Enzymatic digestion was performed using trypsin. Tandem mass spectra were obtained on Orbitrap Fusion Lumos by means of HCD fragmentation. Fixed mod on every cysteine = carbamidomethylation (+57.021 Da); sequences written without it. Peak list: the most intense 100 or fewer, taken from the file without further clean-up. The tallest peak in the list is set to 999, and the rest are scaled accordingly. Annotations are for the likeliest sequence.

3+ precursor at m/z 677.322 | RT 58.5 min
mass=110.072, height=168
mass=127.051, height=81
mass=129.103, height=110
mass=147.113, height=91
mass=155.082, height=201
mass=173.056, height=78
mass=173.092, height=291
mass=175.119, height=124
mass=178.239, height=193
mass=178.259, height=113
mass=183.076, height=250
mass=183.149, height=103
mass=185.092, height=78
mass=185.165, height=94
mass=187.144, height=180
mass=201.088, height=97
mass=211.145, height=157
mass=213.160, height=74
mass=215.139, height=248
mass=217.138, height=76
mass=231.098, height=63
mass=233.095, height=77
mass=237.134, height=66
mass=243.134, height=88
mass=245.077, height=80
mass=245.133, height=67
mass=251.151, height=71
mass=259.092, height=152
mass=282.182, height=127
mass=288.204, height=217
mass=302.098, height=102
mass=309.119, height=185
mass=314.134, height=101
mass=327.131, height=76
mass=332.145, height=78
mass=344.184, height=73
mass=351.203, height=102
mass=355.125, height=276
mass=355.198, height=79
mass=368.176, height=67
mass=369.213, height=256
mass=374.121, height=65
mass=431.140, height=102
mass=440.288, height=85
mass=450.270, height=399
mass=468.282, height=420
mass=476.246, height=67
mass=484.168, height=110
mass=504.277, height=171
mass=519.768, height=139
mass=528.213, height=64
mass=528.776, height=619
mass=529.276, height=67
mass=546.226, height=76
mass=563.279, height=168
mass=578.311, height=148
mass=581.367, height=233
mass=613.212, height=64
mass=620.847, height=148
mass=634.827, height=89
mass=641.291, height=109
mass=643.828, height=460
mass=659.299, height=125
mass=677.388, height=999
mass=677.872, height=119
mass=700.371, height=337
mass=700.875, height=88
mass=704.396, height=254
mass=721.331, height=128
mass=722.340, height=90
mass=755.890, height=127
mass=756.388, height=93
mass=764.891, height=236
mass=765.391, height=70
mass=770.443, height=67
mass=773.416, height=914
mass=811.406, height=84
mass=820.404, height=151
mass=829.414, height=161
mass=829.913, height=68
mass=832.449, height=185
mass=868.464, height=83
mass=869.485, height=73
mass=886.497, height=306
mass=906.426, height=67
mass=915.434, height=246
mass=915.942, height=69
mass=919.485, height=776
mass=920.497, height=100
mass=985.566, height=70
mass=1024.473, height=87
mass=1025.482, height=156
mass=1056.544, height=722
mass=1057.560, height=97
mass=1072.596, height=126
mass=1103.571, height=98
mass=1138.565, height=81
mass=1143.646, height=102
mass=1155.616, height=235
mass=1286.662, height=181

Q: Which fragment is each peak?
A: y1 175.119 | y2 288.204 | y4 504.277 | y6 704.396 | y7 832.449 | y8 919.485 | y9 1056.544 | y9 2+ 528.776 | y10 1155.616 | y10 2+ 578.311 | y11 1286.662 | y11 2+ 643.828 | y12 2+ 700.371 | y13 2+ 764.891 | y14 2+ 829.414 | y16 2+ 915.434 | b2 201.088 | y6-NH3 2+ 344.184 | y9-H2O 2+ 519.768 | y11-H2O 2+ 634.827 | y13-H2O 2+ 755.890 | y14-H2O 2+ 820.404 | y16-H2O 2+ 906.426 | b2-H2O 183.076 | b4-H2O 355.125 | b5-H2O 484.168 | b6-H2O 613.212 | a2 173.092 | internal GD 173.056 | internal EI-CO 215.139 | internal IM-CO 217.138 | internal EE-CO 231.098 | internal VH 237.134 | internal EI 243.134 | internal DE 245.077 | internal IM 245.133 | internal EE 259.092 | internal GDE 302.098 | internal MVH 368.176 | internal DEE 374.121 | internal GDEE 431.140 | immonium H 110.072 | y9 2+ isotope 529.276 | y12 2+ isotope 700.875 | y13-H2O 2+ isotope 756.388 | y13 2+ isotope 765.391 | y14 2+ isotope 829.913 | y16 2+ isotope 915.942

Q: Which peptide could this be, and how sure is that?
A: EAGDEEIMVHSQSISELR
P(correct): 99%

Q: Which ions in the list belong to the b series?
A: b2.